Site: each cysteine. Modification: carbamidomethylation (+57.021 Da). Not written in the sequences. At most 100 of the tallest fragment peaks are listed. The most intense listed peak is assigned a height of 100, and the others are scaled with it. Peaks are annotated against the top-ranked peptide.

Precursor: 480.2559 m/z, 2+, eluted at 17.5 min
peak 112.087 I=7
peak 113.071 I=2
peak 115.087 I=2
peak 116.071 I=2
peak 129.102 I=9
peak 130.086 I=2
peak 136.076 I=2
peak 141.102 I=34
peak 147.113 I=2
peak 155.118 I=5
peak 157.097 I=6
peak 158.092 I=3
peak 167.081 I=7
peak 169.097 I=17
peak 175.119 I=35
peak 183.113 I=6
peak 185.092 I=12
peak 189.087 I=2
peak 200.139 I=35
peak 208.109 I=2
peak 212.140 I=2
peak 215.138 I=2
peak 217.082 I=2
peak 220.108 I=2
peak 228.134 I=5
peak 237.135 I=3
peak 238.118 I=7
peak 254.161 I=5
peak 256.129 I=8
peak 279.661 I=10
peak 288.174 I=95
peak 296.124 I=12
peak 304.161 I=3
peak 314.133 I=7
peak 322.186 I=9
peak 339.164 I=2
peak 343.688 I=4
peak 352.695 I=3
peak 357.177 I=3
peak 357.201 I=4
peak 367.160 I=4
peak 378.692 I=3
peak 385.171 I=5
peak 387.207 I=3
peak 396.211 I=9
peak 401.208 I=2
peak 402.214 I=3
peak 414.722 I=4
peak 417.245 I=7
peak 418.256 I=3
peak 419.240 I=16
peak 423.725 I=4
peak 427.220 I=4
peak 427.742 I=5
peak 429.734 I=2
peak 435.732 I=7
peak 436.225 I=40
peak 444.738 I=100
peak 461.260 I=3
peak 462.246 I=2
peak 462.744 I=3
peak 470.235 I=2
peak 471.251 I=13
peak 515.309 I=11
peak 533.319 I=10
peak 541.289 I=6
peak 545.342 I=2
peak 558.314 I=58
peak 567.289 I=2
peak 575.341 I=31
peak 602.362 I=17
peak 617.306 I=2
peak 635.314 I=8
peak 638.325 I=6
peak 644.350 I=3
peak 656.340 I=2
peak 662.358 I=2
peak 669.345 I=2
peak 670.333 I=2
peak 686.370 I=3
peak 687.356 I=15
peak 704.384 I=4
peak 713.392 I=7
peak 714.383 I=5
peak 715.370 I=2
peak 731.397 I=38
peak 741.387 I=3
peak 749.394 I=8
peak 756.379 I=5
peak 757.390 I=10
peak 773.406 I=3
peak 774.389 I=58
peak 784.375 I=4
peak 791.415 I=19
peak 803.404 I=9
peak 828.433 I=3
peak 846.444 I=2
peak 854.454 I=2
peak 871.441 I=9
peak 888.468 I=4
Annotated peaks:
ion	m/z
y1	175.119
y2	322.186
y4	575.341
y4++	288.174
y5	704.384
y5++	352.695
y6	791.415
y6++	396.211
y7	888.468
y7++	444.738
b2	169.097
b3	256.129
b4	385.171
b6	638.325
y1-NH3	158.092
y3-NH3	461.260
y4-NH3	558.314
y4-NH3++	279.661
y5-H2O	686.370
y5-NH3	687.356
y5-H2O++	343.688
y6-H2O	773.406
y6-NH3	774.389
y6-H2O++	387.207
y7-NH3	871.441
y7-H2O++	435.732
y7-NH3++	436.225
b3-H2O	238.118
b4-H2O	367.160
a2	141.102
a3	228.134
a4	357.177
parent-H2O++	471.251
int(PS-CO)	157.097
int(PS-H2O)	167.081
int(PS)	185.092
int(SE-CO)	189.087
int(SE)	217.082
int(PR)	254.161
int(PSE-H2O)	296.124
int(PSE)	314.133
int(SEPR)	470.235
int(PSEPR)	567.289
Imm-R-NH3	112.087
Possible peptides:
- APSEPRFR	firm
Mods: none
Elemental formula: C42H66N14O12
Matched intensity: 69%

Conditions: Conditions of this sample: run type: standard. Spectra were acquired by HCD fragmentation. The sample consists of synthetic peptides.